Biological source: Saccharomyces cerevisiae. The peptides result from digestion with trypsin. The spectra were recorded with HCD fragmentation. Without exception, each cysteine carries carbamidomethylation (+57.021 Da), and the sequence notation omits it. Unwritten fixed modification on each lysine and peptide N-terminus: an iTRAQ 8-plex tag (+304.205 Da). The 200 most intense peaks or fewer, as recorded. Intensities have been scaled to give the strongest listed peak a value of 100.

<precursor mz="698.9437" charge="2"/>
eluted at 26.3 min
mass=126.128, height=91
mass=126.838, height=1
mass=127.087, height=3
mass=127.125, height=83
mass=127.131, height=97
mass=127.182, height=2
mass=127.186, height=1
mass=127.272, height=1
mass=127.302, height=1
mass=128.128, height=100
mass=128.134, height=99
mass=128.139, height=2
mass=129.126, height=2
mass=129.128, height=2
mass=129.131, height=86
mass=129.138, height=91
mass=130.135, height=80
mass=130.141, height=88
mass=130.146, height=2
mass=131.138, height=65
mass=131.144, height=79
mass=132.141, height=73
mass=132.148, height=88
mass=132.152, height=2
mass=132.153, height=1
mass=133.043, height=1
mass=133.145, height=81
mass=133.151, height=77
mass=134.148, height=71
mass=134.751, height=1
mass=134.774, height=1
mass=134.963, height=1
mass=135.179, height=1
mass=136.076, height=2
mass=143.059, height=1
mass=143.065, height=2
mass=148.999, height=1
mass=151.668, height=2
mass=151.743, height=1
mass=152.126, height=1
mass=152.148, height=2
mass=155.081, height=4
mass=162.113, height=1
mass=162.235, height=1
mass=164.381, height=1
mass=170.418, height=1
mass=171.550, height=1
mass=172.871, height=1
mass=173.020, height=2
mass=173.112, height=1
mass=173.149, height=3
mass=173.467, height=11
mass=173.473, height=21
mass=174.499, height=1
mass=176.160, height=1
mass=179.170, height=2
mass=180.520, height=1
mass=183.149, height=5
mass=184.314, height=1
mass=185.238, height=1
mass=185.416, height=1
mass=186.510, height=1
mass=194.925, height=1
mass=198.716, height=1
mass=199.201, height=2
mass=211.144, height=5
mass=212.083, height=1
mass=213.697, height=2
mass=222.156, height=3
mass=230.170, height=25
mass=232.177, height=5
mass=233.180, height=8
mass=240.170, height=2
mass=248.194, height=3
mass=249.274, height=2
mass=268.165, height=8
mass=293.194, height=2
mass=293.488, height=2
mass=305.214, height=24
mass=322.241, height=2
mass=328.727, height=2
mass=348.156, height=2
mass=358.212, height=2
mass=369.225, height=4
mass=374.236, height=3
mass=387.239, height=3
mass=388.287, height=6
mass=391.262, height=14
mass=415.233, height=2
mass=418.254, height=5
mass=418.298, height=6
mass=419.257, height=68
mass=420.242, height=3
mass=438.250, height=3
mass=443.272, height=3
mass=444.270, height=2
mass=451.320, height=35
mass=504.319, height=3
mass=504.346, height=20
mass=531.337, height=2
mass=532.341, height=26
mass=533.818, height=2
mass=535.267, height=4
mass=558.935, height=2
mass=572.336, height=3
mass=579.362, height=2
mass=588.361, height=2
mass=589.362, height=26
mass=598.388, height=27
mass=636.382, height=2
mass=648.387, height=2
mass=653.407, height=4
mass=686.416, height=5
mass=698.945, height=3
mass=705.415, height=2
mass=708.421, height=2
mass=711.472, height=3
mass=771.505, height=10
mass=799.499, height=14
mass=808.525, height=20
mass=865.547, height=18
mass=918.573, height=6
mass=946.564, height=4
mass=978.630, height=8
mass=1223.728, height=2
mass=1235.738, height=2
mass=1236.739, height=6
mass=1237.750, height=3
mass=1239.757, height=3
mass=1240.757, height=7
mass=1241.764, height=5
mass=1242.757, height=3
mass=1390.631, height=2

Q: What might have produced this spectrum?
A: NLGPLFK
Certainty: 99%

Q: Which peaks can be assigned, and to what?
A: b1 = 419.26, y1 = 451.32, y2 = 598.39, b2 = 532.34, b3 = 589.36, tag ion = 305.21, y4 = 808.53, a2 = 504.35, y5 = 865.55, b5 = 799.50, a1 = 391.26, a5 = 771.51, y6 = 978.63, internal LGP = 268.17, a6 = 918.57, b4 = 686.42, b6 = 946.56, parent^2 = 698.95, y3 = 711.47, b3-NH3 = 572.34, internal PLF = 358.21, internal GPLF = 415.23

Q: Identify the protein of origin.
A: Glucose-6-phosphate 1-dehydrogenase (ZWF1, P11412), residues 172 to 178.

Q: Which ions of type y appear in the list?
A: y1, y2, y3, y4, y5 and y6.